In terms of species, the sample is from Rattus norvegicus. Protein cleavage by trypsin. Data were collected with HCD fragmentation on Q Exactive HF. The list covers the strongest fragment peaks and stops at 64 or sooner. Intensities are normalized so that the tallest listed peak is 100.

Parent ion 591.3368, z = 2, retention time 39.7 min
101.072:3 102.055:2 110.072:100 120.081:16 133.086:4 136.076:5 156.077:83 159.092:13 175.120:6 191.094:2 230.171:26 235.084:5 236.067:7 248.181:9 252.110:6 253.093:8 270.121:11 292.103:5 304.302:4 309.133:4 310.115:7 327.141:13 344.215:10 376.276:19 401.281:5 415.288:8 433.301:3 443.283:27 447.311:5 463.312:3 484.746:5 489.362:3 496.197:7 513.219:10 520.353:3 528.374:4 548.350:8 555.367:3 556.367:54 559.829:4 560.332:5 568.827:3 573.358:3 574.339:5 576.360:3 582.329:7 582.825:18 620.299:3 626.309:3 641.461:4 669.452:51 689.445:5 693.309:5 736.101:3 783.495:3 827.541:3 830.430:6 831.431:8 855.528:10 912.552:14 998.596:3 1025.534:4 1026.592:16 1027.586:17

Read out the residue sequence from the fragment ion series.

At charge 2+, a precursor m/z of 591.3368 gives a neutral mass of 1180.659 Da.

Take water plus a proton (19.018) as the start and read the y series from the C-terminus:
y1 156.077: +137.059 = H
y2 270.121: +114.044 = N
y3 327.141: +57.020 = G
y4 513.219: +186.078 = W
y5 626.309: +113.090 = L/I
From the last y ion to the whole peptide (MH+): 555.36 = an open gap

Here is the b series, read from the N-terminus and starting from a proton (1.007):
b1 344.215: +343.208 = N with the terminal +229.16
b2 443.283: +99.068 = V
b3 556.367: +113.084 = L/I
b4 669.452: +113.085 = L/I
b5 855.528: +186.076 = W
b6 912.552: +57.024 = G
b7 1026.592: +114.040 = N
From the final b ion to the full peptide (MH+, water subtracted): 137.06 = H

matched_peptide = (tmt)-NVIIWGNH; calculated_mass = 1180.656 Da. Telling L from I takes more than these masses.

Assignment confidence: 99%
Ion assignments: 110.072 is immonium H | 156.077 is y(1) | 159.092 is immonium W | 230.171 is intact tag | 252.110 is y(2)-H2O | 253.093 is y(2)-NH3 | 270.121 is y(2) | 309.133 is y(3)-H2O | 310.115 is y(3)-NH3 | 327.141 is y(3) | 344.215 is b(1) | 415.288 is a(2) | 443.283 is b(2) | 496.197 is y(4)-NH3 | 513.219 is y(4) | 528.374 is a(3) | 556.367 is b(3) | 582.329 is precursor-H2O²⁺ | 582.825 is precursor-NH3²⁺ | 626.309 is y(5) | 641.461 is a(4) | 669.452 is b(4) | 827.541 is a(5) | 855.528 is b(5) | 912.552 is b(6) | 998.596 is a(7) | 1026.592 is b(7) | 1027.586 is b(7) iso1